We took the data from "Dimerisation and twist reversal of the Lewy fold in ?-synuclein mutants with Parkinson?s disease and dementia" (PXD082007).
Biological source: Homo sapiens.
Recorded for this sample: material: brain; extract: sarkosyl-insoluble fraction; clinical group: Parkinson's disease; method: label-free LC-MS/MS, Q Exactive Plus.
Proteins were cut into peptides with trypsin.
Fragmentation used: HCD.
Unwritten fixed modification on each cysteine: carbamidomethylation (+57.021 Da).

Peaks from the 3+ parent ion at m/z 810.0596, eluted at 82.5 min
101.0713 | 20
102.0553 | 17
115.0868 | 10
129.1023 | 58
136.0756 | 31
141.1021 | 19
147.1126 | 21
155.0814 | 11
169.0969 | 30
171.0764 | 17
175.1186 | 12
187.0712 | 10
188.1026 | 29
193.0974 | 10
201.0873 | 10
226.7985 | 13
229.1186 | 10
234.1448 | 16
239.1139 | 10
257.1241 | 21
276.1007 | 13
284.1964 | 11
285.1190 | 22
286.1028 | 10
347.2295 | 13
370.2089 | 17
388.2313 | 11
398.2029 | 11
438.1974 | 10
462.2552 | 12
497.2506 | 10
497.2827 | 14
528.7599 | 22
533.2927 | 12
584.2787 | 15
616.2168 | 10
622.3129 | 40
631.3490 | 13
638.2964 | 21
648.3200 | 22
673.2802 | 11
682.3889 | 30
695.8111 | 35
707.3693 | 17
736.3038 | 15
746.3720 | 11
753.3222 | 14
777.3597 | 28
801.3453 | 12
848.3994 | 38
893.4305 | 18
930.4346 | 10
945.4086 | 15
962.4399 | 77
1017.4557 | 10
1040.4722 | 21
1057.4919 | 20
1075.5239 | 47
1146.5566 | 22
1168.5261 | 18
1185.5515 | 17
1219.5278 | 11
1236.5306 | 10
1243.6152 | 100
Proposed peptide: QQKPLEGEM[Oxidation]QPAINAEDADLSK, 99%
Mods: oxidation on M9 | Elemental formula: C101H166N28O39S | Calculated mass: 2427.1588 Da | Precursor error: -0.7 ppm | Share of listed intensity explained: 64% | Backbone bonds with an ion: 14 of 21 | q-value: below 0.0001 | From protein: A-kinase anchor protein 5 (AKAP5, P24588) | Protein's organism: Homo sapiens | Measured neutral mass: 2427.157 Da
Peak assignments: {"101.07": "a1", "102.06": "immonium E", "129.10": "y1-H2O", "141.10": "int(PA-CO)", "147.11": "y1", "169.10": "int(PA)", "187.07": "int(EG)", "201.09": "int(AE)", "229.12": "int(DL)", "234.14": "y2", "239.11": "b2-H2O", "257.12": "b2", "276.10": "int(M[Oxidation]Q)", "347.23": "y3", "370.21": "int(AINA)", "462.26": "y4", "533.29": "y5", "584.28": "b10-H2O++", "622.31": "y12++", "648.32": "y6", "707.37": "b6-NH3", "777.36": "y7", "848.40": "y8", "893.43": "b8-NH3", "945.41": "y9-NH3", "962.44": "y9", "1040.47": "b9-NH3", "1057.49": "b9", "1075.52": "y10", "1146.56": "y11", "1168.53": "b10-NH3", "1185.55": "b10", "1243.62": "y12"}